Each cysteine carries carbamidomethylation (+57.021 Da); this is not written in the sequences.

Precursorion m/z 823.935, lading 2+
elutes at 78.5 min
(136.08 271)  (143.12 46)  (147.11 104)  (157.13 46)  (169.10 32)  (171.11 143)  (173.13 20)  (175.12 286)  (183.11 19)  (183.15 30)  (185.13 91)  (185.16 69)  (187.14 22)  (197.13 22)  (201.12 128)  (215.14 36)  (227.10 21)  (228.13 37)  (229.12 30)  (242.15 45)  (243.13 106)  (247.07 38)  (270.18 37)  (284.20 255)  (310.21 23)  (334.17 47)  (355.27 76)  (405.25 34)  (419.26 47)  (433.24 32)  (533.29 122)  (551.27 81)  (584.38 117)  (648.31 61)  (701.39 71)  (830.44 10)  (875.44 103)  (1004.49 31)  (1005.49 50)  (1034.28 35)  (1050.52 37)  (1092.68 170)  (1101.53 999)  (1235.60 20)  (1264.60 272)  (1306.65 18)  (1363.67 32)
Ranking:
* LGIVYPELNDMQVR (prob. 99%)
Mods: none | Chemical formula: C73H119N19O22S | Calculated monoisotopic mass: 1645.8498 Da | Intensity explained: 68% | Cleavages seen: 9 of 13 | Observed mass: 1645.855 Da | Order taken from the database: L1-G2, L8-N9, M11-V13
Peak labels: 136.08 [immonium Y], 143.12 [a2], 171.11 [b2], 175.12 [y1], 215.14 [internal-EL-CO], 227.10 [internal-PE], 228.13 [internal-LN], 243.13 [internal-EL], 247.07 [internal-DM], 270.18 [internal-GIV], 284.20 [b3], 433.24 [internal-GIVY], 533.29 [y4], 551.27 [y9++], 648.31 [y5], 875.44 [y7], 1004.49 [y8], 1101.53 [y9], 1264.60 [y10], 1363.67 [y11]

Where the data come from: Enzyme: trypsin. These spectra were measured on Q Exactive.